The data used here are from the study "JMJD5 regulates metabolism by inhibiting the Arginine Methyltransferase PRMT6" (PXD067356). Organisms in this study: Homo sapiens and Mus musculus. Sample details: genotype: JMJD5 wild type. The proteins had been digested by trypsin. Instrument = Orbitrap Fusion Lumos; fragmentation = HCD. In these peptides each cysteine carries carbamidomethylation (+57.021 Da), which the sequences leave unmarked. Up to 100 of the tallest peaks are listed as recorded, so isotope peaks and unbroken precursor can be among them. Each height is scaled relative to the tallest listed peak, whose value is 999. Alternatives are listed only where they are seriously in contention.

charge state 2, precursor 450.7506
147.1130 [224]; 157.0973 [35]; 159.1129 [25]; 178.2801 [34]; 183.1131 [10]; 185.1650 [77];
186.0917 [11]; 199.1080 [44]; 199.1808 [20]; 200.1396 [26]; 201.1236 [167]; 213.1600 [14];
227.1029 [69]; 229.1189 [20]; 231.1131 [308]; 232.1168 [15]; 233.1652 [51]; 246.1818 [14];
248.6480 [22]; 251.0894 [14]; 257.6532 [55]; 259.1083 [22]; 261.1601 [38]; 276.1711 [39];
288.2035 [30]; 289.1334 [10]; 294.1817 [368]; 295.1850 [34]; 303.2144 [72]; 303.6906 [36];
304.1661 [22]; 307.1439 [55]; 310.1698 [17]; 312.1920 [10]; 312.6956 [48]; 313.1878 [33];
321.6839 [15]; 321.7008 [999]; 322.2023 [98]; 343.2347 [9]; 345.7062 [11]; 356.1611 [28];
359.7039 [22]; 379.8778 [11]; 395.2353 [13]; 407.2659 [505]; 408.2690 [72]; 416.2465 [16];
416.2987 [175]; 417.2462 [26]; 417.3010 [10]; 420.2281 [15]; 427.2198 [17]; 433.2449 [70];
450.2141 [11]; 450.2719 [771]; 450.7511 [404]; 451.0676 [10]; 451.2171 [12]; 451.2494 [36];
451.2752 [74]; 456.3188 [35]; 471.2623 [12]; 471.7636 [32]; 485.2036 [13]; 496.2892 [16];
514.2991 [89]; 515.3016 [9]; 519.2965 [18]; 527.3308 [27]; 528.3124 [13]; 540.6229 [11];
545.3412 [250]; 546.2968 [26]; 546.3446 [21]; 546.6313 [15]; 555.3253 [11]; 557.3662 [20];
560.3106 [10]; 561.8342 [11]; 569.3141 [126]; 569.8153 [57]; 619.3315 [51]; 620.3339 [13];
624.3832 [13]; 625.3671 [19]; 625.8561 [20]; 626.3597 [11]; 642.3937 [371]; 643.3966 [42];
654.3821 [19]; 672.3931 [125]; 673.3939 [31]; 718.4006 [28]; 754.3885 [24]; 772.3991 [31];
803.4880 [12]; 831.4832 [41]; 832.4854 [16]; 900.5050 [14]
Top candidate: (pyro)-QFPEIRK, probability 0.99
PTMs: cyclisation to pyroglutamate on the N-terminus
Elemental formula: C42H65N11O11
Share of listed intensity explained: 47%
Bonds covered: 6 of 6
Residues whose order the peaks leave open: none
Fragment matches:
- y1, 147.1130
- int(PE-CO), 199.1080
- int(PE), 227.1029
- a2, 231.1131
- a2 isotope, 232.1168
- b2, 259.1083
- y2, 303.2144
- y5-H2O 2+, 312.6956
- y5-NH3 2+, 313.1878
- y5 2+, 321.7008
- y5 2+ isotope, 322.2023
- b3, 356.1611
- y6 2+, 395.2353
- y3, 416.2987
- y3 isotope, 417.3010
- prec 2+, 450.7511
- prec 2+ isotope, 451.2494
- b4, 485.2036
- int(PEIR), 496.2892
- y4-H2O, 527.3308
- y4-NH3, 528.3124
- y4, 545.3412
- y4 isotope, 546.3446
- y5-H2O, 624.3832
- y5-NH3, 625.3671
- y5, 642.3937
- y5 isotope, 643.3966
- b6, 754.3885